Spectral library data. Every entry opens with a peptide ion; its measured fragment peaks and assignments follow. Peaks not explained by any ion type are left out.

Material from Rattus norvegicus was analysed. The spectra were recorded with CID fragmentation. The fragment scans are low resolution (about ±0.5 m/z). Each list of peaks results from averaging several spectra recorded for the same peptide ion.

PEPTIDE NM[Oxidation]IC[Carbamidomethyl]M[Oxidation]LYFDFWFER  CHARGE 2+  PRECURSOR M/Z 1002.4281
157.10|6 (y1-H2O)
175.13|16 (y1)
244.10|6 (b2-H2O)
245.10|13 (b2-NH3)
262.10|93 (b2)
304.20|10 (y2)
357.20|11 (b3-H2O)
358.17|13 (b3-NH3)
375.20|25 (b3)
434.27|9 (y3-NH3)
451.27|32 (y3)
535.27|14 (b4)
637.37|32 (y4)
784.47|100 (y5)
899.47|44 (y6)
1046.57|76 (y7)
1209.60|100 (y8)
1322.77|54 (y9)
Conf.: 99%